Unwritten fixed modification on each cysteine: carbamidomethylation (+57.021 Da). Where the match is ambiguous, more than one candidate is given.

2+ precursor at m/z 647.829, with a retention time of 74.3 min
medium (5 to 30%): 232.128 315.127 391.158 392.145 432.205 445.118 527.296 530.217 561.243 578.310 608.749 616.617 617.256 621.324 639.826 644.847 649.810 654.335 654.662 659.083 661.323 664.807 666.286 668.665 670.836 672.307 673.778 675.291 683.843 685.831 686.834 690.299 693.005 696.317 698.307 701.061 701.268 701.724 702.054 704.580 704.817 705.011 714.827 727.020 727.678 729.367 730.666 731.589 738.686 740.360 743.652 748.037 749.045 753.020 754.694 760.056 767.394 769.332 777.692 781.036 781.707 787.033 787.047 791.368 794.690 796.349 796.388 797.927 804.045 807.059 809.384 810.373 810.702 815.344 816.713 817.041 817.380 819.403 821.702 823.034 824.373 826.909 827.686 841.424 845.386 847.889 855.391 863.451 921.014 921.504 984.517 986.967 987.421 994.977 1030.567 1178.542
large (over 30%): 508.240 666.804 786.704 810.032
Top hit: GSSTVELIFENV
Chance of being right: 0.75
Competing matches: none
Precursor neutral mass: 1293.643 Da
Ions assigned: 232.128 = y2+, 315.127 = b4-H2O+, 432.205 = b5+, 508.240 = y4+, 561.243 = b6+, 621.324 = y5+, 863.451 = y7+

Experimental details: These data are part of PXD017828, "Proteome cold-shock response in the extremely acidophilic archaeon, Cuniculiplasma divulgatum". The material is from Cuniculiplasma divulgatum. Sample conditions: strain: S5 (JCM 30642T); material: cells; medium: modified DSMZ medium 88. For digestion, trypsin was used.